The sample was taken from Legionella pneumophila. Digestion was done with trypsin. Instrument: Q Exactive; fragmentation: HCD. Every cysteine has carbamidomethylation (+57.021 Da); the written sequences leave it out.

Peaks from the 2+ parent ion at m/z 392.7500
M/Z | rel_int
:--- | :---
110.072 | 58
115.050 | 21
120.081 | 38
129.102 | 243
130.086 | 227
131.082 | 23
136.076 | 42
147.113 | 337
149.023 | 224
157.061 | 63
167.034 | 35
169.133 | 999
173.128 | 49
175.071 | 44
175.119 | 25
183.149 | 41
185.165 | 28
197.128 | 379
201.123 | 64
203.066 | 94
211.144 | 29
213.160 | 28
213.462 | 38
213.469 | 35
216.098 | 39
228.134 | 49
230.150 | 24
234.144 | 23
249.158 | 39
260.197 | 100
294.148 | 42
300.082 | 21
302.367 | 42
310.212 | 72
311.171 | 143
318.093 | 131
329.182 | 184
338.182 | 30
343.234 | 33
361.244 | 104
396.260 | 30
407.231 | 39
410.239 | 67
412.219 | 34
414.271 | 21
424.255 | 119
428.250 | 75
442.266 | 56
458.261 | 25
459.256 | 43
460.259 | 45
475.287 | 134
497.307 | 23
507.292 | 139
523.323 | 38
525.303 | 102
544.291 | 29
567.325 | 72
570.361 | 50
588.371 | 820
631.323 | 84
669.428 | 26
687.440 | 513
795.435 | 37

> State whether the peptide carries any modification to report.
No, there is none to report.

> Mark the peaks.
129.102 y1-H2O
130.086 y1-NH3
147.113 y1
169.133 a2
185.165 internal VI-CO
197.128 b2
213.160 internal VI
216.098 internal NT
228.134 internal IN
260.197 y2
310.212 b3
311.171 internal INT-H2O
329.182 internal INT
343.234 y3-H2O
361.244 y3
396.260 a4
407.231 b4-NH3
424.255 b4
428.250 internal VINT
442.266 internal INTI
458.261 y4-NH3
475.287 y4
497.307 a5
507.292 b5-H2O
525.303 b5
570.361 y5-H2O
588.371 y5
669.428 y6-H2O
687.440 y6

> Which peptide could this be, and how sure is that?
1. PVINTIK | near certain, 99%